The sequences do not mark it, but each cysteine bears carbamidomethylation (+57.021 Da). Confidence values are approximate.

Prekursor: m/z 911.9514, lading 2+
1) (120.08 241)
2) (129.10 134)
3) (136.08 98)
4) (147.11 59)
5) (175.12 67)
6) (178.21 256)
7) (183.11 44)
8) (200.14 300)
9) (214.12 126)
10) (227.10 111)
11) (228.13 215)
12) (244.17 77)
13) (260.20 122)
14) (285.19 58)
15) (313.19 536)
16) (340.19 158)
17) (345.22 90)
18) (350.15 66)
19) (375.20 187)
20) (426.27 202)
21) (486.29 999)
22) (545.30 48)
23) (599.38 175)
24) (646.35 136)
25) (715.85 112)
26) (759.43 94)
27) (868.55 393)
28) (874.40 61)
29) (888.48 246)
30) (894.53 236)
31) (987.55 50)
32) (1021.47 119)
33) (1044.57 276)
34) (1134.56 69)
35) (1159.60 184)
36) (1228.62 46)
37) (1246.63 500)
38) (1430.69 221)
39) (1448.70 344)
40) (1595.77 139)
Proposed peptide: NLFW(ox)SDGVEITAEGIR (0.99)
PTMs: oxidation on W4
Elemental formula: C81H123N21O27
Mass error: -0.8 ppm
Order not fixed by the main ion series: N1-L2, A12-E13, G14-I15
Labelled peaks: [(120.08, "Imm-F"), (175.12, "y1"), (200.14, "a2"), (228.13, "b2"), (345.22, "y3"), (350.15, "internal FW(ox)"), (375.20, "b3"), (545.30, "y5"), (646.35, "y6"), (715.85, "y13-H2O 2+"), (759.43, "y7"), (888.48, "y8"), (987.55, "y9"), (1044.57, "y10"), (1159.60, "y11"), (1228.62, "y12-H2O"), (1246.63, "y12"), (1430.69, "y13-H2O"), (1448.70, "y13"), (1595.77, "y14")]

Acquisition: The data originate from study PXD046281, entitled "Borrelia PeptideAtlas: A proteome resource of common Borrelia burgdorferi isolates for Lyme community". Sample origin: Borreliella burgdorferi. The sample: run type: fraction series; strain: B31-5A4; extract: total proteome, high pH reversed-phase fractionation; fraction: fraction 2.